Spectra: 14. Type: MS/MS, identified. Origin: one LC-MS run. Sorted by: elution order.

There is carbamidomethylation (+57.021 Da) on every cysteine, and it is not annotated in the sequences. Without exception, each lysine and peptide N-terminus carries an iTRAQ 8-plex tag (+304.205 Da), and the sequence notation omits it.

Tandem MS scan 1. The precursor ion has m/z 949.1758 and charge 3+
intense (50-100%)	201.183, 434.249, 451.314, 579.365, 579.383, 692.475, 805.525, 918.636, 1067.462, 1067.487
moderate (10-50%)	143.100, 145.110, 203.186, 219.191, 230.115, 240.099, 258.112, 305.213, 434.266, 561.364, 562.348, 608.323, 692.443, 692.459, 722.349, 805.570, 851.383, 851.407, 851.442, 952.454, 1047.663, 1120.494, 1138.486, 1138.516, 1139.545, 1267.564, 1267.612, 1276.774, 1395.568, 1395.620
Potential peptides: {"ESSNETDAEQSSTQEILLQK": 0.99}
Modifications: only the fixed ones
Calculated monoisotopic mass: 2844.4450 Da
Explained intensity: 54%
Fragment ions: 451.314 = y1; 579.383 = y2; 692.459 = y3; 918.636 = y5; 1047.663 = y6; 1276.774 = y8; 434.249 = b1; 608.323 = b3; 722.349 = b4; 851.407 = b5; 952.454 = b6; 1067.487 = b7; 1138.516 = b8; 1267.564 = b9; 1395.620 = b10; 561.364 = y2-H2O; 562.348 = y2-NH3; 579.365 = y7-H2O 2+; 1120.494 = b8-H2O; 230.115 = int. TQ; 305.213 = whole tag

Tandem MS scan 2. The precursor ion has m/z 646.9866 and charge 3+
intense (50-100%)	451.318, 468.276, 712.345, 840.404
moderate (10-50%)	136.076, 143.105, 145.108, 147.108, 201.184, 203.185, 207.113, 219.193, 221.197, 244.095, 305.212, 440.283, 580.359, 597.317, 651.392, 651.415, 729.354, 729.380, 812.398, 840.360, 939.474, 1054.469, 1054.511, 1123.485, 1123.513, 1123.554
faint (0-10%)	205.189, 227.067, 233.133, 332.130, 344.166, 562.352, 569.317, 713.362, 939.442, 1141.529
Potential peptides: {"YEDQVDSFAEK": 0.99}
Modifications: only the fixed ones
Calculated monoisotopic mass: 1937.9832 Da
Explained intensity: 59%
Fragment ions: 451.318 = y1; 580.359 = y2; 651.392 = y3; 468.276 = b1; 597.317 = b2; 712.345 = b3; 840.404 = b4; 939.474 = b5; 1141.529 = b7; 562.352 = y2-H2O; 1123.513 = b7-H2O; 440.283 = a1; 569.317 = a2; 136.076 = imm Y; 305.212 = whole tag

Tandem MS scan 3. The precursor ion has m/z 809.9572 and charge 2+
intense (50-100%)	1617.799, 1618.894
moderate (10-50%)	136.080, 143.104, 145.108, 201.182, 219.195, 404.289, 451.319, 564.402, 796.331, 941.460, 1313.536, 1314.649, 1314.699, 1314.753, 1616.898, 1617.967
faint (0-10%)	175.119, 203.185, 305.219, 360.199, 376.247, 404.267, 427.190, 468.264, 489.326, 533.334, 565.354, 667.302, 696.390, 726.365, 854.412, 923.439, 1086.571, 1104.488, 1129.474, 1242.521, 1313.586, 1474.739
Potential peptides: {"VEYNPFNK": 0.90}
Modifications: only the fixed ones
Calculated monoisotopic mass: 1617.8976 Da
Explained intensity: 11%
Fragment ions: 451.319 = y1; 565.354 = y2; 1086.571 = y6; 404.289 = b1; 533.334 = b2; 696.390 = b3

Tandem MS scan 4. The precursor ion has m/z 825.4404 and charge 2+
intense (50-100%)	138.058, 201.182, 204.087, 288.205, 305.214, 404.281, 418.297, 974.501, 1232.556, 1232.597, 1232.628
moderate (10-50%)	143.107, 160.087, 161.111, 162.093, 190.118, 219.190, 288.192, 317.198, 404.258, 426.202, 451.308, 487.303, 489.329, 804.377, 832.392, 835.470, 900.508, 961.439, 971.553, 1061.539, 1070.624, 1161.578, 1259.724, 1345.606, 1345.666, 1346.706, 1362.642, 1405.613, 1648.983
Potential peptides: {"LASLEGENEDLR": 0.90}
Modifications: only the fixed ones
Calculated monoisotopic mass: 1648.8575 Da
Explained intensity: 29%
Fragment ions: 288.205 = y2; 832.392 = y7; 961.439 = y8; 1232.556 = y11; 418.297 = b1; 489.329 = b2; 1362.642 = b10; 1345.666 = b10-NH3; 305.214 = whole tag

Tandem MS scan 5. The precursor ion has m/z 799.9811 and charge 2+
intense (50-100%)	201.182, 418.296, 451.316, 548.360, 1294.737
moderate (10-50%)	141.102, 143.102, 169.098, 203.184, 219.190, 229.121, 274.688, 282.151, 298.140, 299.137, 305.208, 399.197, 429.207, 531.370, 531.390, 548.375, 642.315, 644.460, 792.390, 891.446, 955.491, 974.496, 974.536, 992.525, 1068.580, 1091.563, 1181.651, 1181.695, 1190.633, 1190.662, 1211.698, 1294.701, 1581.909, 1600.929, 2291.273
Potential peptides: {"LLLVTLGEHGSR": 0.90}
Modifications: only the fixed ones
Calculated monoisotopic mass: 1597.9458 Da
Explained intensity: 18%
Fragment ions: 955.491 = y9; 1068.580 = y10; 1181.651 = y11; 418.296 = b1; 531.390 = b2; 644.460 = b3

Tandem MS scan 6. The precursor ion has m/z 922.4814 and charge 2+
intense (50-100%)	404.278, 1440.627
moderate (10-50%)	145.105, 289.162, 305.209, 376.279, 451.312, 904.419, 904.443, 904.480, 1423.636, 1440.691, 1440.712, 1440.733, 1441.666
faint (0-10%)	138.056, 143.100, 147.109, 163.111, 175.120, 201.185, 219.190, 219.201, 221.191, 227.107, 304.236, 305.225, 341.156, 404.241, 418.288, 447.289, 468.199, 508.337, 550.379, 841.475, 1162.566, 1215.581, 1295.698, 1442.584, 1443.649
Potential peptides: {"VPENYVFVMGDNR": 0.90}
Modifications: only the fixed ones
Calculated monoisotopic mass: 1842.9241 Da
Explained intensity: 22%
Fragment ions: 175.120 = y1; 289.162 = y2; 404.278 = b1; 1440.733 = b10; 1423.636 = y12-NH3; 376.279 = a1

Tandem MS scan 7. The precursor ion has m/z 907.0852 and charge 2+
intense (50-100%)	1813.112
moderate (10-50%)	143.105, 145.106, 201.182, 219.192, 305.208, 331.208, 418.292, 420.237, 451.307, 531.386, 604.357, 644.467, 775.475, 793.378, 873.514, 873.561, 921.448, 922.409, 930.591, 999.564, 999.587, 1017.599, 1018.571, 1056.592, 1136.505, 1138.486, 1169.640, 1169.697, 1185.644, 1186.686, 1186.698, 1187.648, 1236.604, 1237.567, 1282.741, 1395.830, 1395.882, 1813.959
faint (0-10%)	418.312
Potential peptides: {"ILIIGGTGYIGK": 0.90}
Modifications: only the fixed ones
Calculated monoisotopic mass: 1812.1334 Da
Explained intensity: 20%
Fragment ions: 999.587 = y7; 1056.592 = y8; 1169.697 = y9; 1395.830 = y11; 418.292 = b1; 531.386 = b2; 644.467 = b3
Further peaks fit a co-eluting peptide: DAILGVGSPAPVVVSEGANTMDVGR [z=3] - 331.208 = y3; 1017.599 = b8; 1136.505 = y11; 1282.741 = b11

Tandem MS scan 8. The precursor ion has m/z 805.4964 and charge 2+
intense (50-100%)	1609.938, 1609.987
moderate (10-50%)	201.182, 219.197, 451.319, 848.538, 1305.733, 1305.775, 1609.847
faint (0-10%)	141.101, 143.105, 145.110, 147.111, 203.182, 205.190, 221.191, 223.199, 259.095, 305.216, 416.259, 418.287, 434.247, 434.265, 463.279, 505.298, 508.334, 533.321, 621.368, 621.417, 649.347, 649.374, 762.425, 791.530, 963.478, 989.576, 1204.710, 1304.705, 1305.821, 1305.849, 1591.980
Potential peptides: {"TGWIGGLLGK": 0.99}
Modifications: only the fixed ones
Calculated monoisotopic mass: 1608.9813 Da
Explained intensity: 41%
Fragment ions: 451.319 = y1; 508.334 = y2; 621.417 = y3; 791.530 = y5; 848.538 = y6; 1204.710 = y9; 463.279 = b2; 649.347 = b3; 989.576 = b7; 416.259 = y6-NH3 2+; 621.368 = a3; 1609.987 = precursor

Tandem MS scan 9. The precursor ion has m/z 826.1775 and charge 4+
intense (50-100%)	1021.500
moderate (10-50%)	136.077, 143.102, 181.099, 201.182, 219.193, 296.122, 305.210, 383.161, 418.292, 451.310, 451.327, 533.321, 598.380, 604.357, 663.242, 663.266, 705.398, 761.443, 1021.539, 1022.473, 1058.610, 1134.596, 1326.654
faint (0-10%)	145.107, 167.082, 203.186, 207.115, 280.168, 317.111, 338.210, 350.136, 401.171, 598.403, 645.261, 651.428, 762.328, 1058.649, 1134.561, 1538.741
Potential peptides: {"LDATSNDIPSESFDVQGYPTVYFK": 0.90}
Modifications: only the fixed ones
Calculated monoisotopic mass: 3300.6652 Da
Explained intensity: 56%
Fragment ions: 451.310 = y1; 598.380 = y2; 761.443 = y3; 1058.610 = y6; 418.292 = b1; 533.321 = b2; 604.357 = b3; 705.398 = b4; 1021.500 = b7; 1134.596 = b8; 136.077 = imm Y; 305.210 = whole tag

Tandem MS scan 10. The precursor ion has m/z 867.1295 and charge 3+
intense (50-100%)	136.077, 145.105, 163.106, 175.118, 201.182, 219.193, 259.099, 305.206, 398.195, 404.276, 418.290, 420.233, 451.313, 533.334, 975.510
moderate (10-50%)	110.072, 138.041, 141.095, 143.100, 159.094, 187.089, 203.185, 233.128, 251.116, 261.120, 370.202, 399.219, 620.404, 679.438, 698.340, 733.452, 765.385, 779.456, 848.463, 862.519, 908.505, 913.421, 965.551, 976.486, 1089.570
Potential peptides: {"DLPVMDITGSLDPYVEVK": 0.90}
Modifications: only the fixed ones
Calculated monoisotopic mass: 2598.4076 Da
Explained intensity: 19%
Fragment ions: 451.313 = y1; 679.438 = y3; 420.233 = b1; 533.334 = b2; 975.510 = b6; 136.077 = imm Y

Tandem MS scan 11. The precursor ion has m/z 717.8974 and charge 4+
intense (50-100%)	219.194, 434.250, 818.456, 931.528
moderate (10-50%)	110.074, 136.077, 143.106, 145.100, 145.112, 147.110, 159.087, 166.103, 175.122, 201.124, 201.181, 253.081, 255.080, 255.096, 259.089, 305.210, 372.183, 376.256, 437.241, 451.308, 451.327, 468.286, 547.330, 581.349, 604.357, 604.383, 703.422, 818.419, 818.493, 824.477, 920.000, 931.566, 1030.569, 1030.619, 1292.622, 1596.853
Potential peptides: {"ELGVDLVIEGTGVFVDREGAGK": 0.90}
Modifications: only the fixed ones
Calculated monoisotopic mass: 2867.5854 Da
Explained intensity: 37%
Fragment ions: 451.308 = y1; 1596.853 = y13; 920.000 = y15 2+; 434.250 = b1; 547.330 = b2; 604.357 = b3; 703.422 = b4; 818.456 = b5; 931.528 = b6; 1030.619 = b7; 305.210 = whole tag

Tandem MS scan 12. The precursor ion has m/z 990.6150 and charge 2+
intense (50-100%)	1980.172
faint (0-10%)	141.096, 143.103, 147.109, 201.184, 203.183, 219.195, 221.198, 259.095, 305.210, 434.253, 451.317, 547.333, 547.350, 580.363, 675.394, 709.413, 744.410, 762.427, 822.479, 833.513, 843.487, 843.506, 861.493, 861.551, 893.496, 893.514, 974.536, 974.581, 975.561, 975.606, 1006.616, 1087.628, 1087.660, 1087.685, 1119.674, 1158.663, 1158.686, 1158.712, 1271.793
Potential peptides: {"ELQSVILALEEK": 0.99}
Modifications: only the fixed ones
Calculated monoisotopic mass: 1979.1764 Da
Explained intensity: 81%
Fragment ions: 451.317 = y1; 580.363 = y2; 709.413 = y3; 822.479 = y4; 893.514 = y5; 1006.616 = y6; 1119.674 = y7; 434.253 = b1; 547.333 = b2; 675.394 = b3; 762.427 = b4; 861.493 = b5; 974.581 = b6; 1087.660 = b7; 1158.712 = b8; 1271.793 = b9; 744.410 = b4-H2O; 843.487 = b5-H2O; 1980.172 = precursor; 305.210 = whole tag

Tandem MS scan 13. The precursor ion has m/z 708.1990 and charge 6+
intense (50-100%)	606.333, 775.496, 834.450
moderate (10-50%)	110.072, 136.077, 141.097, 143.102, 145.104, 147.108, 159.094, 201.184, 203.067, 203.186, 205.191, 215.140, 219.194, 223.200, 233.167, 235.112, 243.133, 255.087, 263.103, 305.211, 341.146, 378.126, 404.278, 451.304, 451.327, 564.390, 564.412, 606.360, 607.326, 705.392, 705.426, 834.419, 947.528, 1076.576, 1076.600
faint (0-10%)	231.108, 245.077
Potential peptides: {"VSDVELEFLTESDKIDDEAAMSLWHPNLK": 0.90}
Modifications: only the fixed ones
Calculated monoisotopic mass: 4243.2127 Da
Explained intensity: 49%
Fragment ions: 775.496 = y4; 606.360 = y7 2+; 404.278 = b1; 606.333 = b3; 834.450 = b5; 947.528 = b6; 1076.576 = b7; 203.067 = int. SD; 215.140 = int. LT; 243.133 = int. EL; 245.077 = int. DE; 110.072 = imm H; 159.094 = imm W; 305.211 = whole tag

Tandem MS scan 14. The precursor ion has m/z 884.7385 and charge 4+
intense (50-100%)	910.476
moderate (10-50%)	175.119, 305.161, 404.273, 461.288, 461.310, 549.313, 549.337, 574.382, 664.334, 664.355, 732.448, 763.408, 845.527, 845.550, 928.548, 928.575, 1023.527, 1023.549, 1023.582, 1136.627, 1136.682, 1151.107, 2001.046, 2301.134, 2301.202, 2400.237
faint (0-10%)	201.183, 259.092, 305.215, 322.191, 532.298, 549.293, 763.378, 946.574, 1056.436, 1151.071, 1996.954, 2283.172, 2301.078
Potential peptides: {"VGLTGLTVAEHFRDAEGQDVLLFVDNIFR": 0.99}
Modifications: only the fixed ones
Calculated monoisotopic mass: 3534.8778 Da
Explained intensity: 63%
Fragment ions: 175.119 = y1; 322.191 = y2; 549.313 = y4; 664.334 = y5; 763.408 = y6; 910.476 = y7; 1023.549 = y8; 1136.627 = y9; 461.310 = b2; 574.382 = b3; 732.448 = b5; 845.550 = b6; 946.574 = b7; 2001.046 = b16; 2301.202 = b19; 1151.107 = b19 2+; 2400.237 = b20; 305.161 = y2-NH3; 532.298 = y4-NH3; 928.575 = b7-H2O; 2283.172 = b19-H2O

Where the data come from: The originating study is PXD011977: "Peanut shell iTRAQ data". The biological material was derived from Arachis hypogaea. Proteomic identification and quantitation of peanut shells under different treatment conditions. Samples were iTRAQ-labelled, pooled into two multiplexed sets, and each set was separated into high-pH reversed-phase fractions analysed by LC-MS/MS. The peptides come from proteins digested with trypsin. Acquisition was done on TripleTOF 5600.